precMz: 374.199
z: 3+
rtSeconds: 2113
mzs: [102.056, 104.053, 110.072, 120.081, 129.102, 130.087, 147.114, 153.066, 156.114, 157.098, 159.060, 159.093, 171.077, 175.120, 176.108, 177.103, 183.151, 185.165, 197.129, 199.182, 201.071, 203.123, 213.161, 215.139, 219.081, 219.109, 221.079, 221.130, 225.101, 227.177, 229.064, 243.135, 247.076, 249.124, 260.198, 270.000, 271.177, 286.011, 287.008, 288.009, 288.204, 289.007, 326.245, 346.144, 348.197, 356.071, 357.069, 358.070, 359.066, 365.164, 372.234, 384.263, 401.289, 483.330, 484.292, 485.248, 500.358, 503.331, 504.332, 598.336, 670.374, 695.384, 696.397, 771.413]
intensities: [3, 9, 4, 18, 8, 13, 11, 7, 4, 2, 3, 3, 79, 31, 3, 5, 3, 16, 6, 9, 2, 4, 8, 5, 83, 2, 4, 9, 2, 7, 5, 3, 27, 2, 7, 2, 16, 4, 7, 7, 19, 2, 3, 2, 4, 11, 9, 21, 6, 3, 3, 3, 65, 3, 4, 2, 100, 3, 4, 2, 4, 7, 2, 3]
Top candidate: TTFTWSHLK
Assignment confidence: fairly high
Calculated monoisotopic mass: 1119.5713 Da
Cleavages seen: 5 of 8
Assigned peaks: 110.072 [immonium H], 120.081 [immonium F], 129.102 [y1-H2O], 130.087 [y1-NH3], 147.114 [y1], 159.093 [immonium W], 260.198 [y2], 484.292 [y4], 670.374 [y5], 771.413 [y6]

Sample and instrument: Source species: Saccharomyces cerevisiae. Proteins were digested with trypsin. MS/MS fragmentation: HCD.